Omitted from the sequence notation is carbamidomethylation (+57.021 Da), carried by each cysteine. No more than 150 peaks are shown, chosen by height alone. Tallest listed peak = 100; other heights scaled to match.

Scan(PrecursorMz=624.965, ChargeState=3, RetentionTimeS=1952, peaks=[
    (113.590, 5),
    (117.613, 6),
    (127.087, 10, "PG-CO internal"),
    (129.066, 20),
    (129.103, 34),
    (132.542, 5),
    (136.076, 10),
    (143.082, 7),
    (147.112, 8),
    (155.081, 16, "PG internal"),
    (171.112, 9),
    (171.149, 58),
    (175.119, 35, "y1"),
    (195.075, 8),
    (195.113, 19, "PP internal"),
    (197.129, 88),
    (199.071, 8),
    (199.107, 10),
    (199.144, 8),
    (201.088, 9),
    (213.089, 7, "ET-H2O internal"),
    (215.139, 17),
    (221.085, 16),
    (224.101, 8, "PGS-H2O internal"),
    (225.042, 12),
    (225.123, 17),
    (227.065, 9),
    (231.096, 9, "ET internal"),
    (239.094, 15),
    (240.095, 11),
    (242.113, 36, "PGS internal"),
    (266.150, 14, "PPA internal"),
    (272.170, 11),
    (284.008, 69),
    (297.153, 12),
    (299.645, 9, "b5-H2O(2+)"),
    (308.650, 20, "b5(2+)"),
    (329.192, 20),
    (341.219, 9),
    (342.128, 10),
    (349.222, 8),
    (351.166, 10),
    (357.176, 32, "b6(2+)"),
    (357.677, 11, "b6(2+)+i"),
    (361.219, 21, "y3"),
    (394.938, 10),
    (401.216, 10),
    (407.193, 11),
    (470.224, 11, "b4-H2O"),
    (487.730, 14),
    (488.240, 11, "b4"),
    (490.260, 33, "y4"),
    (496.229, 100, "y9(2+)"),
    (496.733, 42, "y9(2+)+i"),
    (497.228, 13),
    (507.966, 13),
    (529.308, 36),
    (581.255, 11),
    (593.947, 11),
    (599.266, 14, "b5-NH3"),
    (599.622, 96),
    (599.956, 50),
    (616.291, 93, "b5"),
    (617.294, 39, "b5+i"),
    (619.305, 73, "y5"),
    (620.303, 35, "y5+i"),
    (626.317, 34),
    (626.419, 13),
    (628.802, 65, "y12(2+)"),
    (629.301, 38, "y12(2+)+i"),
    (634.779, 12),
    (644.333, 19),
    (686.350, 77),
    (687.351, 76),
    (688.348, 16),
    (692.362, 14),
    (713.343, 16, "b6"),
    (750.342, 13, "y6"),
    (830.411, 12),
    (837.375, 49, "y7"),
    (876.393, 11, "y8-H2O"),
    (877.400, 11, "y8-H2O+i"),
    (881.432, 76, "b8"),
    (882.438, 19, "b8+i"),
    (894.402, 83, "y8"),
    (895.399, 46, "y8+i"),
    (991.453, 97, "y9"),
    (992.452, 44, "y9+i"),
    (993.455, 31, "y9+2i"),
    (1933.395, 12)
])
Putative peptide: KETEQPPAPGSMEESVR picked at isotope +1 [90%]
Mods: none
Chemical formula: C77H126N22O30S
Calculated monoisotopic mass: 1870.8731 Da
Explained intensity: 54%
Protein match: Carbohydrate sulfotransferase 12 (CHST12, Q9NRB3)
Location: 86-102
Measured neutral mass: 1871.873 Da (M+1 peak)
Order not shown by the fragments: K1-E4, P7-A8, S15-V16

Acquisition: Source species: Homo sapiens. The protease used was trypsin. MS/MS fragmentation: HCD.